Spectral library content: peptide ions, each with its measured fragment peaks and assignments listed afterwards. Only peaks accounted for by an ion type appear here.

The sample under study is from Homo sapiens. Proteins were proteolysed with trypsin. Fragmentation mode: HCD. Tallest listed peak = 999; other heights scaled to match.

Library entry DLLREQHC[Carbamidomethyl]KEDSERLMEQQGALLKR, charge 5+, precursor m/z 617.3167
101.0713 (rel. int. 546) <immonium Q>
110.0715 (rel. int. 227) <immonium H>
157.1332 (rel. int. 107) <internal-AL-CO>
175.1187 (rel. int. 417) <y1>
185.1285 (rel. int. 107) <internal-AL>
201.1231 (rel. int. 355) <a2>
265.1943 (rel. int. 286) <y4^2+>
300.7126 (rel. int. 141) <y5^2+>
303.2133 (rel. int. 331) <y2>
329.2230 (rel. int. 158) <y6^2+>
384.7407 (rel. int. 121) <y7-NH3^2+>
416.2973 (rel. int. 710) <y3>
446.7342 (rel. int. 119) <b7^2+>
529.3820 (rel. int. 823) <y4>
553.6383 (rel. int. 100) <y14^3+>
590.7993 (rel. int. 156) <b9^2+>
600.4183 (rel. int. 391) <y5>
613.9122 (rel. int. 689) <precursor-NH3^5+>
614.1112 (rel. int. 999) <precursor-NH3^5+ iso1>
614.3113 (rel. int. 987) <precursor-NH3^5+ iso2>
614.5110 (rel. int. 497) <precursor-NH3^5+ iso3>
627.3450 (rel. int. 147) <b5>
657.4396 (rel. int. 916) <y6>
680.9906 (rel. int. 173) <b16^3+>
712.8325 (rel. int. 224) <b11^2+>
724.0034 (rel. int. 662) <b17^3+>
727.4132 (rel. int. 144) <a6>
731.0306 (rel. int. 175) <y18^3+>
755.4042 (rel. int. 181) <b6>
766.6901 (rel. int. 797) <b18^3+>
785.4998 (rel. int. 142) <y7>
809.3794 (rel. int. 150) <b19^3+>
828.3836 (rel. int. 386) <b20^3+>
852.0634 (rel. int. 157) <b21^3+>
892.4628 (rel. int. 155) <b7>
1085.4991 (rel. int. 118) <b17^2+>
Confidence: high, 99%